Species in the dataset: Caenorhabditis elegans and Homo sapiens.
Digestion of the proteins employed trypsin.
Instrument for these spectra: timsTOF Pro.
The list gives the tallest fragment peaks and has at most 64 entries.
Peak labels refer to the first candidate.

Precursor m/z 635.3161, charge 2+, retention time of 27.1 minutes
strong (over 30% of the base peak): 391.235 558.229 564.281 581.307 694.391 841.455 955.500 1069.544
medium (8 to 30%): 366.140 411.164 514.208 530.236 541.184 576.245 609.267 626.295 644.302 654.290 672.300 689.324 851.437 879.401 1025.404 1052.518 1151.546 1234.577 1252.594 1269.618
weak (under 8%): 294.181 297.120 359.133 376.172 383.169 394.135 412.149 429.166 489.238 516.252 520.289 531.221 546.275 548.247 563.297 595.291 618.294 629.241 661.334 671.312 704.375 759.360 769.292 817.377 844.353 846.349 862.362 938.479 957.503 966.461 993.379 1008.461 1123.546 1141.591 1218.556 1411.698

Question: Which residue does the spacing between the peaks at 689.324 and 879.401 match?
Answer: For a gap of 190.077, the match is tryptophan (W) with oxidation to kynurenine, with residue mass 190.074.

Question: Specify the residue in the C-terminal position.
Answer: Lysine [K].

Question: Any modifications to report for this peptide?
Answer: Yes, the peptide carries oxidation to kynurenine on W7.

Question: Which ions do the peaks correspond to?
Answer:
- y2+, 294.181
- y3+, 391.235
- y4+, 581.307
- y5+, 694.391
- y6+, 841.455
- y7+, 955.500
- y8+, 1069.544
- b4+, 429.166
- b5+, 576.245
- b6+, 689.324
- b7+, 879.401
- y4-H2O+, 563.297
- y4-NH3+, 564.281
- y7-NH3+, 938.479
- y8-NH3+, 1052.518
- y9-NH3+, 1123.546
- b3-H2O+, 297.120
- b4-H2O+, 411.164
- b4-NH3+, 412.149
- b5-H2O+, 558.229
- b6-H2O+, 671.312
- b6-NH3+, 672.300
- b7-NH3+, 862.362
- a5+, 548.247
- a6+, 661.334
- prec+, 1269.618

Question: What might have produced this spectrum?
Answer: EANNFLW(+3.99)PFK
P(correct): 90%
Runners-up: none in contention

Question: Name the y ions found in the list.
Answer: y2, y3, y4, y5, y6, y7 and y8.

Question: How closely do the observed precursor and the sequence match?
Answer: The calculated m/z equals 635.3168; accordingly, the error equals -1.0 ppm.

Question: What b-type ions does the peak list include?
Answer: b4, b5, b6 and b7.